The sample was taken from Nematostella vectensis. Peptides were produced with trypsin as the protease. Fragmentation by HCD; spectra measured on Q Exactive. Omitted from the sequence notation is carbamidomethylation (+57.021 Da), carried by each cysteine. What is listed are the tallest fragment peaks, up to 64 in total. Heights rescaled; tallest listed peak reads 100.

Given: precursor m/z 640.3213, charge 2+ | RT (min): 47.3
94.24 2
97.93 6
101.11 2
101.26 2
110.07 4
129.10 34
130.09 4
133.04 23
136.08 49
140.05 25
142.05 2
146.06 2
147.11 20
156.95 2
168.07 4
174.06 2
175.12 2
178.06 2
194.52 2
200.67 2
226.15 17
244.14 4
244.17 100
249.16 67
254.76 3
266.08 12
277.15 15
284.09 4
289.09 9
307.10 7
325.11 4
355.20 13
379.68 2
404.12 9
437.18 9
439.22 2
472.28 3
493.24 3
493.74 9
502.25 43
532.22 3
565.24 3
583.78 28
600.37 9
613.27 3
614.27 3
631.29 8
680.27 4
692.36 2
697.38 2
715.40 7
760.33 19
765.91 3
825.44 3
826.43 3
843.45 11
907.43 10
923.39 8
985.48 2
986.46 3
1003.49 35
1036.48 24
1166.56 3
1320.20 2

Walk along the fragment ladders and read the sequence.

The 2+ precursor at m/z 640.3213 corresponds to a neutral mass of 1278.628 Da.

From the C-terminus, the y series, with water plus one proton (19.018) as its origin:
y1 147.11: +128.09 = K
y2 244.17: +97.06 = P
y4 472.28: +228.11 = perhaps D + L/I, or E + V, or M + P (order unknown)
y5 600.37: +128.09 = K
y6 715.40: +115.03 = D
y7 843.45: +128.05 = Q
y8 1003.49: +160.04 = C(+57.02)
y9 1166.56: +163.07 = Y
The gap from the last y ion to the whole peptide (MH+) is 113.08, which corresponds to L/I

Reading the b ions from the N-terminus, with a proton (1.007) as the start:
b2 277.15: +276.14 = perhaps L/I + Y (order unknown)
b3 437.18: +160.03 = C(+57.02)
b4 565.24: +128.06 = Q
b5 680.27: +115.03 = D
b7 907.43: +227.16 = perhaps K + V (order unknown)
b8 1036.48: +129.05 = E
Gap from the last b ion to MH+ - H2O: 225.14 = perhaps K + P (order unknown)

Joining the ladders at b 907.43 and y 472.28: 99.07 = V

The matched peptide reads LYCQDKVEPK and has a calculated mass of 1278.628 Da. The masses do not tell L from I, so that choice is not read from the ladders.

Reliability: 99%
Ions assigned: 101.11 immonium K, 129.10 y1-H2O+, 130.09 y1-NH3+, 133.04 immonium C(cam), 136.08 immonium Y, 147.11 y1+, 226.15 y2-H2O+, 244.17 y2+, 249.16 a2+, 277.15 b2+, 289.09 int(CQ), 355.20 y3-H2O+, 404.12 int(CQD), 437.18 b3+, 472.28 y4+, 493.24 y8-H2O++, 493.74 y8-NH3++, 502.25 y8++, 532.22 int(CQDK), 565.24 b4+, 583.78 y9++, 600.37 y5+, 680.27 b5+, 697.38 y6-H2O+, 715.40 y6+, 825.44 y7-H2O+, 826.43 y7-NH3+, 843.45 y7+, 907.43 b7+, 985.48 y8-H2O+, 986.46 y8-NH3+, 1003.49 y8+, 1036.48 b8+, 1166.56 y9+